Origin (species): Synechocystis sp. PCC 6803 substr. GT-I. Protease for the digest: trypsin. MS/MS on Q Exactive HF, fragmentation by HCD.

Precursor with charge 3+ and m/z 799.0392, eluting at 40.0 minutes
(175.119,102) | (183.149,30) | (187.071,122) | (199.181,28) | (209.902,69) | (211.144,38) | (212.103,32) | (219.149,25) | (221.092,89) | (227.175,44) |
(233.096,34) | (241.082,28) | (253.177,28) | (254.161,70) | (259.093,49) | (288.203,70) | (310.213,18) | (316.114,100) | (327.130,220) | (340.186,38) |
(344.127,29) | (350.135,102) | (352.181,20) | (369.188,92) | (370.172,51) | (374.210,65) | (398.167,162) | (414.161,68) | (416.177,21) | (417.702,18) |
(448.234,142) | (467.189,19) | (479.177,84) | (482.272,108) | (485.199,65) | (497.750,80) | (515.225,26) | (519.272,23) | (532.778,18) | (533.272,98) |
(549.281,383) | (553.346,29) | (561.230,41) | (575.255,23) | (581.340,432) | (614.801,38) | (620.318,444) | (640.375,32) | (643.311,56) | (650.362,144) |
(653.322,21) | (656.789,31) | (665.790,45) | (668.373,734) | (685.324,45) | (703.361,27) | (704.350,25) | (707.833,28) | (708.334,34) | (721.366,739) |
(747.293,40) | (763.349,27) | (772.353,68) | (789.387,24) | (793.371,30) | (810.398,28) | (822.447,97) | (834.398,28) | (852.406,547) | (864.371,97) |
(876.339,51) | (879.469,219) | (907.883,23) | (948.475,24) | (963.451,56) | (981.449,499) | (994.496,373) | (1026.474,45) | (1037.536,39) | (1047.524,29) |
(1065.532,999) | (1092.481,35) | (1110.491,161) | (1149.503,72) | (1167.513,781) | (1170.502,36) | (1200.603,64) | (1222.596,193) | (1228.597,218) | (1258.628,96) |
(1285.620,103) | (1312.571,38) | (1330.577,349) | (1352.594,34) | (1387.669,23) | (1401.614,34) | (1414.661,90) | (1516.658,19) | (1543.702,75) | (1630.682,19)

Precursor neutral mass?
2394.096 Da = 3 × (m/z − 1.00728).

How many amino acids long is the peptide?
22 residues.

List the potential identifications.
RPDIVSPGGN[+0.9840]AYGEEMTATC[+57.0215]LR
Estimated confidence: 99%

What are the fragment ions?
{"y1": 175.119, "y2": 288.203, "y3": 448.234, "y4": 549.281, "y5": 620.318, "y6": 721.366, "y7": 852.406, "y8": 981.449, "y9": 1110.491, "y10": 1167.513, "y11": 1330.577, "y11^2+": 665.790, "y12": 1401.614, "y15": 1630.682, "y16^2+": 864.371, "y17^2+": 907.883, "b2": 254.161, "b3": 369.188, "b4": 482.272, "b5": 581.340, "b6": 668.373, "b8": 822.447, "b9": 879.469, "b10": 994.496, "b10^2+": 497.750, "b11": 1065.532, "b11^2+": 533.272, "b12": 1228.597, "b12^2+": 614.801, "b13": 1285.620, "b13^2+": 643.311, "b14": 1414.661, "b14^2+": 707.833, "b15": 1543.702, "b15^2+": 772.353, "y6-H2O": 703.361, "y6-H2O^2+": 352.181, "y7-H2O": 834.398, "y7-H2O^2+": 417.702, "y9-H2O": 1092.481, "y10-H2O": 1149.503, "y10-H2O^2+": 575.255, "y11-H2O": 1312.571, "y11-H2O^2+": 656.789, "b6-H2O": 650.362, "b7-H2O^2+": 374.210, "b11-H2O": 1047.524, "b15-H2O^2+": 763.349, "a5": 553.346, "a6": 640.375, "a11": 1037.536, "a12": 1200.603, "parent-NH3^3+": 793.371, "int(N[+0.9840]A)": 187.071, "int(PGG)": 212.103, "int(YG)": 221.092, "int(MT)": 233.096, "int(EE-H2O)": 241.082, "int(EE)": 259.093, "int(GEE)": 316.114, "int(PGGN[+0.9840])": 327.130, "int(N[+0.9840]AY)": 350.135, "int(PGGN[+0.9840]A)": 398.167, "int(YGEE)": 479.177, "int(PGGN[+0.9840]AY)": 561.230, "b14^2+ iso1": 708.334}

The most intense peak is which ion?
The annotation at m/z 1065.532 is b11, which stands for the first 11 residues (RPDIVSPGGNA), charge 1+.

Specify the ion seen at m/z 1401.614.
At m/z 1401.614: y12, corresponding to the last 12 residues (AYGEEMTATCLR), charge 1+.

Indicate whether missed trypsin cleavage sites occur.
No.

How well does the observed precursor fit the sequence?
Calculated m/z 799.0387 implies an error of +0.6 ppm.